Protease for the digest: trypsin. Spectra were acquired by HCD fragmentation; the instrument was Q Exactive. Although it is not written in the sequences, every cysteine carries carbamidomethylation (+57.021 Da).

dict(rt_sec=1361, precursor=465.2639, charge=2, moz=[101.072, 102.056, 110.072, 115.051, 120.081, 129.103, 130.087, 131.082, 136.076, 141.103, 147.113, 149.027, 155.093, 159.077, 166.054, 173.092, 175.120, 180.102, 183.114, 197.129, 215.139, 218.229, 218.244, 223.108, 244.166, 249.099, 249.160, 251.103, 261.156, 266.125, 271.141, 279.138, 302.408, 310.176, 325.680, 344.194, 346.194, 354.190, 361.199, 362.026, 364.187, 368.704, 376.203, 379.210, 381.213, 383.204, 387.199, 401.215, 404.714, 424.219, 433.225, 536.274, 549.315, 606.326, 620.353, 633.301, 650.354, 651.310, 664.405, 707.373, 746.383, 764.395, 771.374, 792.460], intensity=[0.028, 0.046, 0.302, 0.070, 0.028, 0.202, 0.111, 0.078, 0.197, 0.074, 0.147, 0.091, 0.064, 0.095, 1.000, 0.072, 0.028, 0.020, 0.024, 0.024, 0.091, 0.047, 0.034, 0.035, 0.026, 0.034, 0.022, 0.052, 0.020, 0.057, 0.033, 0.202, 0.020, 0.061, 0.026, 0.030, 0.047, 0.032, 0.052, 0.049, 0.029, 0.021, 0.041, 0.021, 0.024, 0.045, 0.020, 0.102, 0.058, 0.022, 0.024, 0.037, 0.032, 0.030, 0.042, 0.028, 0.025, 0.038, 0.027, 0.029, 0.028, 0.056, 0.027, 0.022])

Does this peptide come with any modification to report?
No, none to report.

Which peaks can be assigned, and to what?
  147.113 y_1
  310.176 y_2
  381.213 y_3
  664.405 y_6
  792.460 y_7
  266.125 b_2
  379.210 b_3
  549.315 b_5
  620.353 b_6
  129.103 y_1-H2O
  130.087 y_1-NH3
  364.187 y_3-NH3
  249.099 b_2-NH3
  361.199 b_3-H2O
  383.204 b_7-H2O 2+
  101.072 imm Q
  110.072 imm H
  136.076 imm Y

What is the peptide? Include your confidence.
* HQLVAAYK (confidence 99%)

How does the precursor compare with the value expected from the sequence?
Using the theoretical m/z of 465.2638, one obtains an error of +0.2 ppm.

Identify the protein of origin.
Annexin A6 (ANXA6, P08133), residues 128 to 135.